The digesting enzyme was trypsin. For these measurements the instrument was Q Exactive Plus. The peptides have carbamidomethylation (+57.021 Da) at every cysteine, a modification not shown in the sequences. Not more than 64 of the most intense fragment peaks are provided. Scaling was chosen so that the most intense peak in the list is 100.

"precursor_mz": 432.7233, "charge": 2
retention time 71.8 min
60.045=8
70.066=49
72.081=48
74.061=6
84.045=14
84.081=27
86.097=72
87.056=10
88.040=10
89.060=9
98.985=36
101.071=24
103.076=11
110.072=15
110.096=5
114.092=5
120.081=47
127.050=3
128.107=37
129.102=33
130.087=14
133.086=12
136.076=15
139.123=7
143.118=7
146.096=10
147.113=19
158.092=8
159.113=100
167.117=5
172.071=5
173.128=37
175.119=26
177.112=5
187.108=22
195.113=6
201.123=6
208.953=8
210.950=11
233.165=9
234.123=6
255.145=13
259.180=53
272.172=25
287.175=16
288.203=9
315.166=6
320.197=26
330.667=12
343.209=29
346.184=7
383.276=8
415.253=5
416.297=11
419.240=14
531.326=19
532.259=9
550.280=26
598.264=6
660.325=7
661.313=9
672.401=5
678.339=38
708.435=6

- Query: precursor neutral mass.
  (m/z − 1.00728) × 2 = 863.432 Da.

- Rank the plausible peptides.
  SVQMFPR
Assignment confidence: 0.99

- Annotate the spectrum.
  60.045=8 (a1)
70.066=49 (imm(P))
72.081=48 (imm(V))
74.061=6 (unassigned)
84.045=14 (imm(Q-NH3))
84.081=27 (unassigned)
86.097=72 (unassigned)
87.056=10 (unassigned)
88.040=10 (unassigned)
89.060=9 (unassigned)
98.985=36 (unassigned)
101.071=24 (imm(Q))
103.076=11 (unassigned)
110.072=15 (unassigned)
110.096=5 (unassigned)
114.092=5 (unassigned)
120.081=47 (imm(F))
127.050=3 (unassigned)
128.107=37 (unassigned)
129.102=33 (unassigned)
130.087=14 (unassigned)
133.086=12 (unassigned)
136.076=15 (unassigned)
139.123=7 (unassigned)
143.118=7 (unassigned)
146.096=10 (unassigned)
147.113=19 (unassigned)
158.092=8 (y1-NH3)
159.113=100 (a2)
167.117=5 (unassigned)
172.071=5 (unassigned)
173.128=37 (unassigned)
175.119=26 (y1)
177.112=5 (unassigned)
187.108=22 (b2)
195.113=6 (unassigned)
201.123=6 (unassigned)
208.953=8 (unassigned)
210.950=11 (unassigned)
233.165=9 (unassigned)
234.123=6 (unassigned)
255.145=13 (y2-NH3)
259.180=53 (unassigned)
272.172=25 (y2)
287.175=16 (a3)
288.203=9 (unassigned)
315.166=6 (b3)
320.197=26 (unassigned)
330.667=12 (unassigned)
343.209=29 (unassigned)
346.184=7 (unassigned)
383.276=8 (unassigned)
415.253=5 (unassigned)
416.297=11 (unassigned)
419.240=14 (y3)
531.326=19 (unassigned)
532.259=9 (unassigned)
550.280=26 (y4)
598.264=6 (unassigned)
660.325=7 (unassigned)
661.313=9 (y5-NH3)
672.401=5 (unassigned)
678.339=38 (y5)
708.435=6 (unassigned)

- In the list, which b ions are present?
  b2 and b3.

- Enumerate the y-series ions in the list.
  y1, y2, y3, y4 and y5.